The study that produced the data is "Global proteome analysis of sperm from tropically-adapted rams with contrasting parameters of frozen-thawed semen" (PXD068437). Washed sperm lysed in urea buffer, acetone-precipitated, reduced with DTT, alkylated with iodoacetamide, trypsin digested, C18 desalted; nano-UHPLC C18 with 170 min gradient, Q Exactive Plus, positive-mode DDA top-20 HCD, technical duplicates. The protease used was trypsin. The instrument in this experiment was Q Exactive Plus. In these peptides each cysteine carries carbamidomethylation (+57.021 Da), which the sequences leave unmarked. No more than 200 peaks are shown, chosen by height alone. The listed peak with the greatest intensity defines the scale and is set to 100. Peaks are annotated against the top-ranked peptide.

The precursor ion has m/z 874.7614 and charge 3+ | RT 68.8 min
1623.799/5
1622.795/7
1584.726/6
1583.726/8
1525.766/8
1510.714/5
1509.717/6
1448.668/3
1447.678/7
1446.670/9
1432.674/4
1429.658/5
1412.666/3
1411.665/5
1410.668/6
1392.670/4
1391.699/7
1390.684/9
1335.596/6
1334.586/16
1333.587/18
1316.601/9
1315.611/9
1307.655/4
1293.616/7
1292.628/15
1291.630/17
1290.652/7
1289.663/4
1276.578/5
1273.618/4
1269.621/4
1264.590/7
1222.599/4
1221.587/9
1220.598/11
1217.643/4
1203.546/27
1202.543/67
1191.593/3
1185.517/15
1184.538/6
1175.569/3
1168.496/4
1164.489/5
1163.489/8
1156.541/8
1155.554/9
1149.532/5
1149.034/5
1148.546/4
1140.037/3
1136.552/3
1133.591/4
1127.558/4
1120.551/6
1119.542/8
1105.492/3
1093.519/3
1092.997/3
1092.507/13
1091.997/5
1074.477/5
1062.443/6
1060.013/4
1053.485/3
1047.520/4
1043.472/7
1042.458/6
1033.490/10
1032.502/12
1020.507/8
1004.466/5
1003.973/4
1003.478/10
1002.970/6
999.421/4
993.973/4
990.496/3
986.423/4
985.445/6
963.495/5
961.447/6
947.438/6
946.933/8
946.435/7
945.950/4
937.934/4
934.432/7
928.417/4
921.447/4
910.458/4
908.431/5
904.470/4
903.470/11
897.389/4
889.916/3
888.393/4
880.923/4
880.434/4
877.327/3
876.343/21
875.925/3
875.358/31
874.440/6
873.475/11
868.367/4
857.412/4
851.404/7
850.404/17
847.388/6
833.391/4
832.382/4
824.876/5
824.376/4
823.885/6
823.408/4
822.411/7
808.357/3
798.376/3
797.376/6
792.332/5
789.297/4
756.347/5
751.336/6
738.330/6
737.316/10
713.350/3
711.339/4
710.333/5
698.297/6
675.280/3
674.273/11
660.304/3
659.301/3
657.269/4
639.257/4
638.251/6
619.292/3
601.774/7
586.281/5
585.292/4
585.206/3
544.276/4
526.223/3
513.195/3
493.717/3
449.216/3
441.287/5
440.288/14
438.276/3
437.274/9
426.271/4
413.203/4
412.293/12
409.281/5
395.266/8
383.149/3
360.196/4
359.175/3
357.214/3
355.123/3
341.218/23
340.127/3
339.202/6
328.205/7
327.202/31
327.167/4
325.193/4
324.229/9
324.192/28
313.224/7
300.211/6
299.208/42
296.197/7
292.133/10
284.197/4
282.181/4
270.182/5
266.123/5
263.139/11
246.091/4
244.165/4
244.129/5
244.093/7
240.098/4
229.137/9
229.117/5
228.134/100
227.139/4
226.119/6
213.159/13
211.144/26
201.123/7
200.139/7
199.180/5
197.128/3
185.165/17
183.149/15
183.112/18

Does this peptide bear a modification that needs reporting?
No, none to report.

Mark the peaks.
228.134	b3
299.208	a4
327.202	b4
341.218	int(GAVI)
1333.587	y12
1334.586	y12 13C
440.288	b5
1092.507	y20++ 13C
412.293	a5
674.273	y5
292.133	y2
229.137	b3 13C
1446.670	y13
1163.489	y10
1583.726	y14
244.093	int(DGA)
1447.678	y13 13C
328.205	b4 13C
200.139	a3
847.388	y16-H2O++
300.211	a4 13C
1042.458	y19++
1062.443	y9
1584.726	y14 13C
1335.596	y12 13C2
1091.997	y20++
1276.578	y11
1164.489	y10 13C
266.123	int(GAH)
1429.658	y13-NH3
1148.546	y21++
284.197	int(AVI)
1289.663	b13
789.297	y6
1140.037	y21-NH3++
359.175	int(MNL)
340.127	int(SDH)
383.149	int(HMN)
675.280	y5 13C

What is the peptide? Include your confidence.
VGAVIVEQDGAHLGLTSVSDHMNLC, probability 99%